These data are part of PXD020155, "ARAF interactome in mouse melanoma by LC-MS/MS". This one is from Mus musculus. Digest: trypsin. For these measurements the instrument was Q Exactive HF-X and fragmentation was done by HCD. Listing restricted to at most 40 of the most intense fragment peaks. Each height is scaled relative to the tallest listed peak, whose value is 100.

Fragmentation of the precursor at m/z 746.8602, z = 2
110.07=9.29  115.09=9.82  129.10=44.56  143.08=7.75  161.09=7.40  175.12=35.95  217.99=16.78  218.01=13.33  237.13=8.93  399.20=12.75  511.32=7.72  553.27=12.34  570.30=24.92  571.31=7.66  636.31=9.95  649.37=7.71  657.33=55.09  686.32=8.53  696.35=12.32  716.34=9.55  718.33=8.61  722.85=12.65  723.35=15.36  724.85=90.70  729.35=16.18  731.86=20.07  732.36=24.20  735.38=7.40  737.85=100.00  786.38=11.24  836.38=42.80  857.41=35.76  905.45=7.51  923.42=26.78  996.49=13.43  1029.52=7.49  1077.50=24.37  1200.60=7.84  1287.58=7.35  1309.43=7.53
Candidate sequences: {"TSSGFRAESPGPGSR": 0.99}
Elemental formula: C61H97N21O23; Matched intensity: 53%; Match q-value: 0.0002
Fragment ions:
161.09,a2
175.12,y1
399.20,y4-NH3
553.27,y6-NH3
570.30,y6
636.31,b6
657.33,y7
696.35,y14++
737.85,prec-H2O++
786.38,y8
836.38,b8
857.41,y9
923.42,b9
996.49,y10-NH3
1077.50,b11